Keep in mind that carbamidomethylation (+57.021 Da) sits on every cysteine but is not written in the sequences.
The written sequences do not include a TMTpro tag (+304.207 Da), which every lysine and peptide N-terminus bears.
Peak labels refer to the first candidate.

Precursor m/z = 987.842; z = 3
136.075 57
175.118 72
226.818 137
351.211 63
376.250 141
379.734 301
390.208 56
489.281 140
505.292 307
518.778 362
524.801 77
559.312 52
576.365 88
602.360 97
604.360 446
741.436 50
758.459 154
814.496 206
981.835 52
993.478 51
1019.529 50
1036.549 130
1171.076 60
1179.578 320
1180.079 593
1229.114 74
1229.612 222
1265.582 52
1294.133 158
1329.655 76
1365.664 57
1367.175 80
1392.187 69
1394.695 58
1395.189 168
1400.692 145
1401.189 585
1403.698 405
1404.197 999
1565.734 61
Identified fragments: 136.075 = imm Y; 175.118 = y_1; 376.250 = b_1; 379.734 = y_7^2; 390.208 = y_4; 489.281 = y_5; 505.292 = b_2; 518.778 = y_9^2; 576.365 = a_3; 602.360 = y_6; 604.360 = b_3; 741.436 = y_7-17; 758.459 = y_7; 814.496 = b_5; 981.835 = p-18^3; 1019.529 = y_9-17; 1036.549 = y_9; 1179.578 = y_21^2; 1180.079 = y_21^2 13C; 1229.114 = y_22^2; 1265.582 = y_11-17; 1565.734 = y_14-17
Possible identities:
* AEVPLYASMLTQAMDYDRIVAGSR 90%
Calculated monoisotopic mass: 2960.5061 Da; Backbone bonds with an ion: 10 of 23; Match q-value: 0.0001; Order taken from the database: P4-L5, Y6-D15, Y16-D17, A21-S23

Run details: Enzyme: trypsin. Spectra were acquired on Orbitrap Fusion Lumos.